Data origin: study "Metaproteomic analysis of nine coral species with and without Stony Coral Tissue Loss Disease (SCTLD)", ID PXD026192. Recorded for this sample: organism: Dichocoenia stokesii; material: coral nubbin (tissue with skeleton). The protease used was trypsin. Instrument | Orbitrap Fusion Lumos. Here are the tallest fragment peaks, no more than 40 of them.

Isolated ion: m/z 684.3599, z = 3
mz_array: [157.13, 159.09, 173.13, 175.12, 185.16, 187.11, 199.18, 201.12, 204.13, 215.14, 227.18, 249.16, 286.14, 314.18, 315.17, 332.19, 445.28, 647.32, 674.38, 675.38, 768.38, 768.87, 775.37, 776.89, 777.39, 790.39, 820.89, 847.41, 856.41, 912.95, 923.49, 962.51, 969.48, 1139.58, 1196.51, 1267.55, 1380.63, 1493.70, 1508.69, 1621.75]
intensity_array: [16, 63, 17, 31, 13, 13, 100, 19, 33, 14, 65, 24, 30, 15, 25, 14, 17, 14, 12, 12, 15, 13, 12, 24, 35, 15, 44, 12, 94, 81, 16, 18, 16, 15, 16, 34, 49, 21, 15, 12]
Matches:
1. LLIASEETYRDLSN(deam)IQGK (95%)
Mods: deamidation on N14
Mass error: -0.2 ppm
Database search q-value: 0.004
Matched peaks: 204.13 (y2), 332.19 (y3), 445.28 (y4), 820.89 (y14^2), 856.41 (y15^2), 912.95 (y16^2), 227.18 (b2), 187.11 (y2-NH3), 314.18 (y3-H2O), 315.17 (y3-NH3), 768.87 (y13-NH3^2), 847.41 (y15-H2O^2), 199.18 (a2), 173.13 (int(LS-CO)), 201.12 (int(LS))